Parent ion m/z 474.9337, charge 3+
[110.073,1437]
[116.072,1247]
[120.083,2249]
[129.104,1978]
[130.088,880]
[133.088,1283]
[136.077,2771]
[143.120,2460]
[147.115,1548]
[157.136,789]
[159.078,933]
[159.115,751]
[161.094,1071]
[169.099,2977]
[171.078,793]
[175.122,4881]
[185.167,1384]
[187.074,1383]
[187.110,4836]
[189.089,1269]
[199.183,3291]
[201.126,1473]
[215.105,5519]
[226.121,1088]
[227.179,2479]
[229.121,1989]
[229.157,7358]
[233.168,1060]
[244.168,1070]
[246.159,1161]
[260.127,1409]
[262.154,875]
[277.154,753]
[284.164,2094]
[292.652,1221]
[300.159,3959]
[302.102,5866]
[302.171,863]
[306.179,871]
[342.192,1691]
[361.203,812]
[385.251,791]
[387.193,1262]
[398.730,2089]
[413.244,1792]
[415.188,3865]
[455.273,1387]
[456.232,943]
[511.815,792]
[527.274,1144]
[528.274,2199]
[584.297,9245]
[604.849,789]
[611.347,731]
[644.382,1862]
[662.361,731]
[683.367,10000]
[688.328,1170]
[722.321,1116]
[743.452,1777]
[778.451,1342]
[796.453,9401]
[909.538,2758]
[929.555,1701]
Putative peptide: VDADLIIVGAH[Carbamidomethyl]SR (medium, 75%); alternatively anything else (very low, 25%)
Observed mass: 1421.779 Da
Fragment ions:
m/z 175.122: y1+
m/z 262.154: y2+
m/z 527.274: y4+
m/z 584.297: y5+
m/z 292.652: y5++
m/z 683.367: y6+
m/z 796.453: y7+
m/z 398.730: y7++
m/z 909.538: y8+
m/z 455.273: y8++
m/z 511.815: y9++
m/z 604.849: y11++
m/z 662.361: y12++
m/z 215.105: b2+
m/z 187.110: a2+
m/z 159.078: internal DA-CO
m/z 187.074: internal DA
m/z 199.183: internal LI-CO
m/z 201.126: internal DL-CO
m/z 227.179: internal LI
m/z 229.121: internal DL
m/z 300.159: internal ADL
m/z 302.102: internal DAD
m/z 413.244: internal ADLI
m/z 415.188: internal DADL
m/z 110.073: imm. H

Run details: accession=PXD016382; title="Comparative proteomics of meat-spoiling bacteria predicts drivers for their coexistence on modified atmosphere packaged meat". The sample: material: bacterial cells; medium: meat simulation medium; time: exponential growth phase. The proteins had been digested by trypsin. The instrument was Q Exactive HF-X, and the fragmentation method was HCD.